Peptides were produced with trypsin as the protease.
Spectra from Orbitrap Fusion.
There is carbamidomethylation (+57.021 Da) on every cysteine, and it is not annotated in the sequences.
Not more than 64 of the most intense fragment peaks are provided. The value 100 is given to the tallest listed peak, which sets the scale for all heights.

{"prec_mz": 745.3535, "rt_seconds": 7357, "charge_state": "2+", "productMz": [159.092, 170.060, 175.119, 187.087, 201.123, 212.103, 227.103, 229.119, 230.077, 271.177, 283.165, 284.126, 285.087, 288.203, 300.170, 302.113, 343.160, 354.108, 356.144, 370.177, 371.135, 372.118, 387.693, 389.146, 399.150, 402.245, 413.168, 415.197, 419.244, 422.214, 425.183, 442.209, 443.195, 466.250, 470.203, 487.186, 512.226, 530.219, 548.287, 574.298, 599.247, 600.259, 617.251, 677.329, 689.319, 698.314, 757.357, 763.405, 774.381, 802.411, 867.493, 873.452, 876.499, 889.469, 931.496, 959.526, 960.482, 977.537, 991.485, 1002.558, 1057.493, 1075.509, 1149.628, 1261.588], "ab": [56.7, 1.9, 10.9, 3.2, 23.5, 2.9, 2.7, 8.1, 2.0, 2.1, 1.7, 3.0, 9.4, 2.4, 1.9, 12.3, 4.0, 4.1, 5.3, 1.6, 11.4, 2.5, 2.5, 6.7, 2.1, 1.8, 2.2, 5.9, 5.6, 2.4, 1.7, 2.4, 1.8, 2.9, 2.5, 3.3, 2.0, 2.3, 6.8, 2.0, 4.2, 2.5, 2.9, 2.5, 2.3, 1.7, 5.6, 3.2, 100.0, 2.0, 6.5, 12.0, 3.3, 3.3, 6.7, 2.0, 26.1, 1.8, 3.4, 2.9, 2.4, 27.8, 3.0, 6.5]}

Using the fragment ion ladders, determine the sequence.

The precursor at m/z 745.3535, charge 2+, has a neutral mass of 1488.692 Da.

y series, read from the C-terminus, beginning at water plus a proton (19.018):
y1 175.119: +156.101 = R
y2 288.203: +113.084 = L/I
y3 419.244: +131.041 = M
y4 548.287: +129.043 = E
y5 677.329: +129.042 = E
y6 774.381: +97.052 = P
y7 873.452: +99.071 = V
y8 960.482: +87.030 = S
y9 1075.509: +115.027 = D
y10 1261.588: +186.079 = W
MH+ minus the last y ion: 228.11 = a gap consistent with D + L/I, or E + V, or M + P

b series | from N-terminus | start H+ (1.007):
b2 229.119: +228.112 = a gap consistent with D + L/I, or E + V, or M + P
b3 415.197: +186.078 = W
b4 530.219: +115.022 = D
b5 617.251: +87.032 = S

So far the sequence reads [gap 228.112]WDSVPEEMLR, with masses in place of the unread parts. I and L are not distinguished.

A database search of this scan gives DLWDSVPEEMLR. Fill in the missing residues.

DL accounts for the 228.112 gap (calc. 228.111).
The whole peptide comes to 1488.692 Da, against 1488.692 measured.

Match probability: 0.99
Ions assigned: 774.381 = y6 | 159.092 = imm W | 1075.509 = y9 | 960.482 = y8 | 201.123 = a2 | 302.113 = WD internal | 873.452 = y7 | 371.135 = WDS-H2O internal | 175.119 = y1 | 229.119 = b2 | 548.287 = y4 | 389.146 = WDS internal | 1261.588 = y10 | 415.197 = b3 | 757.357 = y6-NH3 | 419.244 = y3 | 356.144 = PEE internal | 599.247 = b5-H2O | 487.186 = PEEM internal | 617.251 = b5 | 227.103 = PE internal | 677.329 = y5 | 387.693 = y6^2 | 1057.493 = y9-H2O | 288.203 = y2 | 530.219 = b4 | 271.177 = y2-NH3 | 300.170 = LW internal | 698.314 = b6-H2O
Probably co-isolated: NGIHILDLTQTVPM(ox)LDQALK [z=3] - 422.214 = b4 | 763.405 = b7 | 876.499 = b8 | 931.496 = y8 | 977.537 = b9